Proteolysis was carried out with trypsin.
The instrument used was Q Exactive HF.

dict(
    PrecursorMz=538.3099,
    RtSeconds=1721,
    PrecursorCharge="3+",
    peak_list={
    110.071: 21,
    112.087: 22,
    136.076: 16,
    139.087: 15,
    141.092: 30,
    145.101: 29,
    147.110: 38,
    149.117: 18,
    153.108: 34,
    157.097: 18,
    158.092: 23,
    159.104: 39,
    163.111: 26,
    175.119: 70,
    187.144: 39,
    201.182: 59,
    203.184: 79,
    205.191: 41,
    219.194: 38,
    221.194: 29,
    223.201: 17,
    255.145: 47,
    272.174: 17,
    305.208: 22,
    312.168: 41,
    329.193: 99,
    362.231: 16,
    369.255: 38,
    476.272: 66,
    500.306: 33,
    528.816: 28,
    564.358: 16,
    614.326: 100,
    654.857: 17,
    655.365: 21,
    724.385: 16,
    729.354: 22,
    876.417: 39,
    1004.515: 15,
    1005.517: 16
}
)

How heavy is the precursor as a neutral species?
1611.908 Da = 3 × (m/z − 1.00728).

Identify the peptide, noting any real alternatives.
[+304.2054]-K[+304.2054]FDGVEGPR
Est. probability: 0.99

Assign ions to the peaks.
  175.12 y1
  272.17 y2
  329.19 y3
  614.33 y6
  729.35 y7
  876.42 y8
  369.26 b1 2+
  500.31 b3 2+
  528.82 b4 2+
  158.09 y1-NH3
  255.15 y2-NH3
  312.17 y3-NH3
  157.10 internal GV
  112.09 R-NH3 immonium

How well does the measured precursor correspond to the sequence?
Calculated m/z 538.3137 implies an error of -7.1 ppm.

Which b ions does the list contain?
b1, b3 and b4.